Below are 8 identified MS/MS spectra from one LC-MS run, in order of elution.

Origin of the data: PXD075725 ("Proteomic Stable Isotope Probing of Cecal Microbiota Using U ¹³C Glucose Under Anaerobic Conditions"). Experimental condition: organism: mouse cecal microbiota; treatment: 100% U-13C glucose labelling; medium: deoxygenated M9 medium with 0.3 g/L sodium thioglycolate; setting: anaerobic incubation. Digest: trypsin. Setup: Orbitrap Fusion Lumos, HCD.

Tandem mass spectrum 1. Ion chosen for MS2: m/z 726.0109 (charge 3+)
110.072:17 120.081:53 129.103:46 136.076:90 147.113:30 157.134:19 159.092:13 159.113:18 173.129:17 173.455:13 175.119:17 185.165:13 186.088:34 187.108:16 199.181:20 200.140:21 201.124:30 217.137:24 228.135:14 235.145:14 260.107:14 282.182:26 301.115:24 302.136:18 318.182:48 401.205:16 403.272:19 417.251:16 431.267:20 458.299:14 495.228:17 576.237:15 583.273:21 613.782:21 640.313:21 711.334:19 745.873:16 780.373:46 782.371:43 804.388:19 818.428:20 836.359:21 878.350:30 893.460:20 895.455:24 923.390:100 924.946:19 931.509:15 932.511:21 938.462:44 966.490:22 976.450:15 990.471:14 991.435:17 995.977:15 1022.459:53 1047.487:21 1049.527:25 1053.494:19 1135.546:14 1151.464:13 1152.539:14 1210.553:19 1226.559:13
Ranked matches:
1. ANDPATADKYYAIAQSYADK, 0.90
Modifications: none; Chemical formula: C96H142N24O34; Bonds covered: 8 of 19
Peaks accounted for:
110.072 17 n/a
120.081 53 n/a
129.103 46 y1-H2O
136.076 90 immonium Y
147.113 30 y1
157.134 19 n/a
159.092 13 n/a
159.113 18 n/a
173.129 17 n/a
173.455 13 n/a
175.119 17 n/a
185.165 13 n/a
186.088 34 b2
187.108 16 n/a
199.181 20 n/a
200.140 21 n/a
201.124 30 n/a
217.137 24 n/a
228.135 14 n/a
235.145 14 n/a
260.107 14 n/a
282.182 26 n/a
301.115 24 b3
302.136 18 n/a
318.182 48 n/a
401.205 16 n/a
403.272 19 n/a
417.251 16 n/a
431.267 20 n/a
458.299 14 n/a
495.228 17 n/a
576.237 15 n/a
583.273 21 y5
613.782 21 n/a
640.313 21 n/a
711.334 19 y6
745.873 16 n/a
780.373 46 n/a
782.371 43 y7
804.388 19 n/a
818.428 20 n/a
836.359 21 n/a
878.350 30 n/a
893.460 20 n/a
895.455 24 y8
923.390 100 n/a
924.946 19 n/a
931.509 15 n/a
932.511 21 n/a
938.462 44 y17^2
966.490 22 y9
976.450 15 n/a
990.471 14 n/a
991.435 17 n/a
995.977 15 y18^2
1022.459 53 n/a
1047.487 21 n/a
1049.527 25 n/a
1053.494 19 n/a
1135.546 14 n/a
1151.464 13 n/a
1152.539 14 n/a
1210.553 19 n/a
1226.559 13 n/a

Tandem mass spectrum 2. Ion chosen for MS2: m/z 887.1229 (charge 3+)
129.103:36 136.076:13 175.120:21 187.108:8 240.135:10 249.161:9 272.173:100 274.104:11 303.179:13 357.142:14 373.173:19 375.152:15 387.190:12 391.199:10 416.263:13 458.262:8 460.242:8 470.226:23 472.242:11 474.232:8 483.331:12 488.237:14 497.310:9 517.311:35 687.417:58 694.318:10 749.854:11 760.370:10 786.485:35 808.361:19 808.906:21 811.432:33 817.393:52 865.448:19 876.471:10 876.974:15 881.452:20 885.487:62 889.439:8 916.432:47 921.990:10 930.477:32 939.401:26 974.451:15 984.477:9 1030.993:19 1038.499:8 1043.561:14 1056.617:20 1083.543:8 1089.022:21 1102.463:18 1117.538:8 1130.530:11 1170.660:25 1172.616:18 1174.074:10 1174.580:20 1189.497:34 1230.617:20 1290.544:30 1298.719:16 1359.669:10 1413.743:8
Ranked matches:
1. KALGITSDSDEIEKEIIGNQTNQR, 0.99
Modifications: none; Chemical formula: C110H187N33O43; Bonds covered: 12 of 23
Peaks accounted for:
129.103 36 n/a
136.076 13 n/a
175.120 21 y1
187.108 8 n/a
240.135 10 n/a
249.161 9 n/a
272.173 100 n/a
274.104 11 n/a
303.179 13 y2
357.142 14 n/a
373.173 19 n/a
375.152 15 n/a
387.190 12 int. EKE
391.199 10 n/a
416.263 13 n/a
458.262 8 n/a
460.242 8 n/a
470.226 23 n/a
472.242 11 n/a
474.232 8 n/a
483.331 12 b5
488.237 14 n/a
497.310 9 n/a
517.311 35 n/a
687.417 58 n/a
694.318 10 n/a
749.854 11 n/a
760.370 10 y6
786.485 35 n/a
808.361 19 n/a
808.906 21 b15^2
811.432 33 n/a
817.393 52 y7
865.448 19 b16^2
876.471 10 n/a
876.974 15 n/a
881.452 20 precursor-NH3^3
885.487 62 n/a
889.439 8 n/a
916.432 47 n/a
921.990 10 b17^2
930.477 32 y8
939.401 26 n/a
974.451 15 n/a
984.477 9 n/a
1030.993 19 n/a
1038.499 8 y18^2
1043.561 14 y9
1056.617 20 n/a
1083.543 8 n/a
1089.022 21 y19^2
1102.463 18 n/a
1117.538 8 b11
1130.530 11 n/a
1170.660 25 n/a
1172.616 18 n/a
1174.074 10 y21^2
1174.580 20 y21^2+i
1189.497 34 n/a
1230.617 20 b12
1290.544 30 n/a
1298.719 16 n/a
1359.669 10 b13
1413.743 8 n/a

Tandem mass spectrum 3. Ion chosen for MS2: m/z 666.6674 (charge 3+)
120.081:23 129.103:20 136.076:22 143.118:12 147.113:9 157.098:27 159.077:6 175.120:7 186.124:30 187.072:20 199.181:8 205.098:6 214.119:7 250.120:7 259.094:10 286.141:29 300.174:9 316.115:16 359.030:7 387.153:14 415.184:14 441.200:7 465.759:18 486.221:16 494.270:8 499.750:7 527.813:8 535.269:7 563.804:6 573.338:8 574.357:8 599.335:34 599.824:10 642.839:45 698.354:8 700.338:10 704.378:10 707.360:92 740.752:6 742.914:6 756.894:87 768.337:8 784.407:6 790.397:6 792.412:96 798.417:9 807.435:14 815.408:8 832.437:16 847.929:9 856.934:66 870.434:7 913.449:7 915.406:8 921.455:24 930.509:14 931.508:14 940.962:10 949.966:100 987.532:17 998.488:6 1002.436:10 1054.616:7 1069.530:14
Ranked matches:
1. VGEEAVESAIEAVDGNRPR, 0.99
Modifications: none; Chemical formula: C82H136N26O32; Bonds covered: 10 of 18
Peaks accounted for:
120.081 23 n/a
129.103 20 a2
136.076 22 n/a
143.118 12 n/a
147.113 9 n/a
157.098 27 b2
159.077 6 int. SA
175.120 7 y1
186.124 30 n/a
187.072 20 int. GE
199.181 8 n/a
205.098 6 n/a
214.119 7 n/a
250.120 7 n/a
259.094 10 int. EE
286.141 29 b3
300.174 9 y5^2
316.115 16 int. GEE
359.030 7 n/a
387.153 14 int. GEEA
415.184 14 b4
441.200 7 n/a
465.759 18 n/a
486.221 16 b5
494.270 8 n/a
499.750 7 n/a
527.813 8 n/a
535.269 7 n/a
563.804 6 y10^2
573.338 8 n/a
574.357 8 n/a
599.335 34 y5
599.824 10 n/a
642.839 45 y12^2
698.354 8 y13-H2O^2
700.338 10 n/a
704.378 10 n/a
707.360 92 y13^2
740.752 6 n/a
742.914 6 n/a
756.894 87 y14^2
768.337 8 n/a
784.407 6 n/a
790.397 6 n/a
792.412 96 y15^2
798.417 9 n/a
807.435 14 n/a
815.408 8 n/a
832.437 16 n/a
847.929 9 y16-H2O^2
856.934 66 y16^2
870.434 7 n/a
913.449 7 n/a
915.406 8 n/a
921.455 24 y17^2
930.509 14 n/a
931.508 14 n/a
940.962 10 y18-H2O^2
949.966 100 y18^2
987.532 17 n/a
998.488 6 n/a
1002.436 10 n/a
1054.616 7 n/a
1069.530 14 n/a
Probably co-isolated: NVPC[Carbamidomethyl]TVIEVGPC[Carbamidomethyl]VVTQVK/3 at m/z 667.02, with y1 (147.113), b2 (214.119), y5 (574.357), b7 (784.407), b8 (913.449), y8 (930.509), y9 (987.532)

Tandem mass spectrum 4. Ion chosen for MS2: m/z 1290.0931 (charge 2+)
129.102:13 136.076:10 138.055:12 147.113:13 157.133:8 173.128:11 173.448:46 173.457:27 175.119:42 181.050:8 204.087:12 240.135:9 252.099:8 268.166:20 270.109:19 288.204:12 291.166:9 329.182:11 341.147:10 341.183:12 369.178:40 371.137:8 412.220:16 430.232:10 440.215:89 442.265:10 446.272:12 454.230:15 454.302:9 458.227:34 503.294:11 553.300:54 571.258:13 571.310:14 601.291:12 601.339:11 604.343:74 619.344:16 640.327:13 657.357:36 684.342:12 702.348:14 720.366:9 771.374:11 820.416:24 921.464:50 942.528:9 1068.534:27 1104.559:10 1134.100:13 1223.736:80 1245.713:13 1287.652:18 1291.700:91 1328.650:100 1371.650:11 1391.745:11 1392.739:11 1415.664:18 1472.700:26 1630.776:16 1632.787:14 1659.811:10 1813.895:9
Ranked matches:
1. EGTVAIMSC[Carbamidomethyl]GTGSPYFTTDTGSALR, 0.99
Modifications: carbamidomethylation on C9; Chemical formula: C108H171N29O40S2; Bonds covered: 14 of 24
Peaks accounted for:
129.102 13 n/a
136.076 10 immonium Y
138.055 12 n/a
147.113 13 n/a
157.133 8 n/a
173.128 11 n/a
173.448 46 n/a
173.457 27 n/a
175.119 42 y1
181.050 8 n/a
204.087 12 n/a
240.135 9 n/a
252.099 8 n/a
268.166 20 n/a
270.109 19 b3-H2O
288.204 12 y2
291.166 9 n/a
329.182 11 int. GTVA
341.147 10 n/a
341.183 12 n/a
369.178 40 b4-H2O
371.137 8 n/a
412.220 16 n/a
430.232 10 a5
440.215 89 b5-H2O
442.265 10 n/a
446.272 12 y4
454.230 15 n/a
454.302 9 n/a
458.227 34 b5
503.294 11 y5
553.300 54 b6-H2O
571.258 13 n/a
571.310 14 b6
601.291 12 n/a
601.339 11 n/a
604.343 74 y6
619.344 16 n/a
640.327 13 n/a
657.357 36 n/a
684.342 12 b7-H2O
702.348 14 b7
720.366 9 n/a
771.374 11 b8-H2O
820.416 24 y8
921.464 50 y9
942.528 9 n/a
1068.534 27 y10
1104.559 10 n/a
1134.100 13 n/a
1223.736 80 n/a
1245.713 13 n/a
1287.652 18 n/a
1291.700 91 n/a
1328.650 100 y12
1371.650 11 n/a
1391.745 11 n/a
1392.739 11 n/a
1415.664 18 n/a
1472.700 26 y14
1630.776 16 y16
1632.787 14 n/a
1659.811 10 n/a
1813.895 9 n/a

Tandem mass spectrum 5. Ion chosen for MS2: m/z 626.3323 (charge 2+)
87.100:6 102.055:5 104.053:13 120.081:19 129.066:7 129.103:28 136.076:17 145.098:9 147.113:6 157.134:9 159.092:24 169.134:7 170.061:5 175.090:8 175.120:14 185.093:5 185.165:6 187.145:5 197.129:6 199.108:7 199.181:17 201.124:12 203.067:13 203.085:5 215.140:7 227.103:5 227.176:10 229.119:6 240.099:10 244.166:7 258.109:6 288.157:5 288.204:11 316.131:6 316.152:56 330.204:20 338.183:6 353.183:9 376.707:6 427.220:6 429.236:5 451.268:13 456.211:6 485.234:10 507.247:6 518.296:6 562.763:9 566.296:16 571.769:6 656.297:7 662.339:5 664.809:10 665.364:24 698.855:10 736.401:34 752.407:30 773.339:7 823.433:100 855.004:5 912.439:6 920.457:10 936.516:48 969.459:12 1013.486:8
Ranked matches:
1. SDILSAVDIYR, 0.99
Modifications: none; Chemical formula: C55H90N14O19; Bonds covered: 9 of 10
Peaks accounted for:
87.100 6 n/a
102.055 5 n/a
104.053 13 n/a
120.081 19 n/a
129.066 7 n/a
129.103 28 n/a
136.076 17 immonium Y
145.098 9 n/a
147.113 6 n/a
157.134 9 n/a
159.092 24 n/a
169.134 7 n/a
170.061 5 n/a
175.090 8 n/a
175.120 14 y1
185.093 5 n/a
185.165 6 n/a
187.145 5 n/a
197.129 6 n/a
199.108 7 n/a
199.181 17 int. IL-CO
201.124 12 int. LS
203.067 13 b2
203.085 5 n/a
215.140 7 n/a
227.103 5 n/a
227.176 10 int. IL
229.119 6 int. DI
240.099 10 n/a
244.166 7 n/a
258.109 6 n/a
288.157 5 a3
288.204 11 n/a
316.131 6 n/a
316.152 56 b3
330.204 20 n/a
338.183 6 y2
353.183 9 n/a
376.707 6 n/a
427.220 6 n/a
429.236 5 b4
451.268 13 y3
456.211 6 n/a
485.234 10 n/a
507.247 6 n/a
518.296 6 n/a
562.763 9 n/a
566.296 16 y4
571.769 6 n/a
656.297 7 n/a
662.339 5 n/a
664.809 10 n/a
665.364 24 y5
698.855 10 n/a
736.401 34 y6
752.407 30 n/a
773.339 7 n/a
823.433 100 y7
855.004 5 n/a
912.439 6 n/a
920.457 10 n/a
936.516 48 y8
969.459 12 n/a
1013.486 8 n/a

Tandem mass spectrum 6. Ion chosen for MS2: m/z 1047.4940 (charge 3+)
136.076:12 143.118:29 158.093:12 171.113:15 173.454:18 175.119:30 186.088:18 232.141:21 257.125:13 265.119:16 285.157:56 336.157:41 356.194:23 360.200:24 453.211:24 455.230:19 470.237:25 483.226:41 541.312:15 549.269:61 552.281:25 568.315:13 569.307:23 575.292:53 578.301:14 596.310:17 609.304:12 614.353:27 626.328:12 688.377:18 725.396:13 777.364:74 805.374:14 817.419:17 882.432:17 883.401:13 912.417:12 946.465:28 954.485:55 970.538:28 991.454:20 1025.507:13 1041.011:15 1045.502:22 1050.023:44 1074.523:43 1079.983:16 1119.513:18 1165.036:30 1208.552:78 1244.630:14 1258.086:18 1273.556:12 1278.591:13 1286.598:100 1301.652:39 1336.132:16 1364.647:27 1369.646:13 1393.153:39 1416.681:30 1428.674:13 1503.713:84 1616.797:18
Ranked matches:
1. AVNAGGVGVSGLEMSQNAEHLQWSAEEVDR, 0.99
Modifications: none; Chemical formula: C131H206N40O48S; Bonds covered: 15 of 29
Peaks accounted for:
136.076 12 n/a
143.118 29 a2
158.093 12 y1-NH3
171.113 15 b2
173.454 18 n/a
175.119 30 y1
186.088 18 int. NA
232.141 21 n/a
257.125 13 n/a
265.119 16 n/a
285.157 56 b3
336.157 41 n/a
356.194 23 b4
360.200 24 n/a
453.211 24 b6-NH3
455.230 19 n/a
470.237 25 b6
483.226 41 n/a
541.312 15 a7
549.269 61 n/a
552.281 25 b7-NH3
568.315 13 n/a
569.307 23 b7
575.292 53 n/a
578.301 14 n/a
596.310 17 n/a
609.304 12 b8-NH3
614.353 27 n/a
626.328 12 b8
688.377 18 n/a
725.396 13 b9
777.364 74 n/a
805.374 14 y7
817.419 17 n/a
882.432 17 n/a
883.401 13 n/a
912.417 12 n/a
946.465 28 n/a
954.485 55 n/a
970.538 28 n/a
991.454 20 y8
1025.507 13 n/a
1041.011 15 n/a
1045.502 22 n/a
1050.023 44 n/a
1074.523 43 n/a
1079.983 16 y18^2
1119.513 18 y9
1165.036 30 y20^2
1208.552 78 y21^2
1244.630 14 n/a
1258.086 18 y22^2
1273.556 12 n/a
1278.591 13 n/a
1286.598 100 y23^2
1301.652 39 n/a
1336.132 16 y24^2
1364.647 27 y25^2
1369.646 13 y11
1393.153 39 y26^2
1416.681 30 n/a
1428.674 13 y27^2
1503.713 84 n/a
1616.797 18 n/a

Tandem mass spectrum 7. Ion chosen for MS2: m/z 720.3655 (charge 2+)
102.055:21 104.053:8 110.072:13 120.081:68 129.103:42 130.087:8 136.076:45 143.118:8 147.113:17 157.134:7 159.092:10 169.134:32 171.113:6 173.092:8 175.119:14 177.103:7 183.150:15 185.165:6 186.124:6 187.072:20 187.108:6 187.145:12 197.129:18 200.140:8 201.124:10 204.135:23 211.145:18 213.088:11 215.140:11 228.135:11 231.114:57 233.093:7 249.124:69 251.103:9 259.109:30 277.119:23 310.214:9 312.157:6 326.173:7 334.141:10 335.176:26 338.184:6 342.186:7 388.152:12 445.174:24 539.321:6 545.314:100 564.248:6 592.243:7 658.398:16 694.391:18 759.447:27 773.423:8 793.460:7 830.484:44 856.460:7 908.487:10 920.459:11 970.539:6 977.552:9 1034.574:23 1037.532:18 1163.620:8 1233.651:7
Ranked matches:
1. EFEGFATLPLMGK, 0.99
Modifications: none; Chemical formula: C67H102N14O19S; Bonds covered: 10 of 12
Peaks accounted for:
102.055 21 a1
104.053 8 immonium M
110.072 13 n/a
120.081 68 immonium F
129.103 42 y1-H2O
130.087 8 y1-NH3
136.076 45 n/a
143.118 8 n/a
147.113 17 y1
157.134 7 n/a
159.092 10 n/a
169.134 32 n/a
171.113 6 n/a
173.092 8 int. AT
175.119 14 n/a
177.103 7 n/a
183.150 15 int. LP-CO
185.165 6 n/a
186.124 6 y2-H2O
187.072 20 int. EG
187.108 6 y2-NH3
187.145 12 int. TL-CO
197.129 18 int. TL-H2O
200.140 8 n/a
201.124 10 n/a
204.135 23 y2
211.145 18 int. LP
213.088 11 n/a
215.140 11 int. TL
228.135 11 n/a
231.114 57 n/a
233.093 7 n/a
249.124 69 a2
251.103 9 n/a
259.109 30 b2-H2O
277.119 23 b2
310.214 9 n/a
312.157 6 n/a
326.173 7 n/a
334.141 10 int. FEG
335.176 26 y3
338.184 6 n/a
342.186 7 int. PLM
388.152 12 b3-H2O
445.174 24 b4-H2O
539.321 6 n/a
545.314 100 y5
564.248 6 n/a
592.243 7 b5-H2O
658.398 16 y6
694.391 18 n/a
759.447 27 y7
773.423 8 n/a
793.460 7 n/a
830.484 44 y8
856.460 7 n/a
908.487 10 n/a
920.459 11 n/a
970.539 6 n/a
977.552 9 y9
1034.574 23 y10
1037.532 18 n/a
1163.620 8 y11
1233.651 7 n/a

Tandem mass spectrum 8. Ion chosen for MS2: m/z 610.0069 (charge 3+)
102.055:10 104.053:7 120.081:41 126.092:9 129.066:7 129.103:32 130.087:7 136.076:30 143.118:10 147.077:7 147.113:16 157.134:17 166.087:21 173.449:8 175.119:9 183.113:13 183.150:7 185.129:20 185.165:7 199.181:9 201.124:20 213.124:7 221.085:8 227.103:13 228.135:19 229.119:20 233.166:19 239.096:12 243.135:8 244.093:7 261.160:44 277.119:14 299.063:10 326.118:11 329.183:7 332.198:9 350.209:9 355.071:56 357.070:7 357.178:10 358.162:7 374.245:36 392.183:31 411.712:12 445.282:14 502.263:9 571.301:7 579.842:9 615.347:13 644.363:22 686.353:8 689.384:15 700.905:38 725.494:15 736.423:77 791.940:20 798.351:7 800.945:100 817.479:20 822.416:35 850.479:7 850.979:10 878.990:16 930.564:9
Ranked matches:
1. AGVEALEDLIKSEVNIK, 0.99
Modifications: none; Chemical formula: C80H138N20O28; Bonds covered: 12 of 16
Peaks accounted for:
102.055 10 immonium E
104.053 7 n/a
120.081 41 n/a
126.092 9 n/a
129.066 7 b2
129.103 32 y1-H2O
130.087 7 y1-NH3
136.076 30 n/a
143.118 10 n/a
147.077 7 n/a
147.113 16 y1
157.134 17 n/a
166.087 21 n/a
173.449 8 n/a
175.119 9 n/a
183.113 13 n/a
183.150 7 n/a
185.129 20 n/a
185.165 7 n/a
199.181 9 n/a
201.124 20 n/a
213.124 7 n/a
221.085 8 n/a
227.103 13 n/a
228.135 19 b3
229.119 20 n/a
233.166 19 n/a
239.096 12 n/a
243.135 8 n/a
244.093 7 n/a
261.160 44 n/a
277.119 14 n/a
299.063 10 n/a
326.118 11 n/a
329.183 7 a4
332.198 9 n/a
350.209 9 n/a
355.071 56 n/a
357.070 7 n/a
357.178 10 b4
358.162 7 int. LED
374.245 36 y3
392.183 31 n/a
411.712 12 n/a
445.282 14 n/a
502.263 9 n/a
571.301 7 n/a
579.842 9 y10^2
615.347 13 n/a
644.363 22 y11^2
686.353 8 n/a
689.384 15 y6
700.905 38 y12^2
725.494 15 n/a
736.423 77 y13^2
791.940 20 y14-H2O^2
798.351 7 n/a
800.945 100 y14^2
817.479 20 y7
822.416 35 n/a
850.479 7 y15^2
850.979 10 y15^2+i
878.990 16 y16^2
930.564 9 y8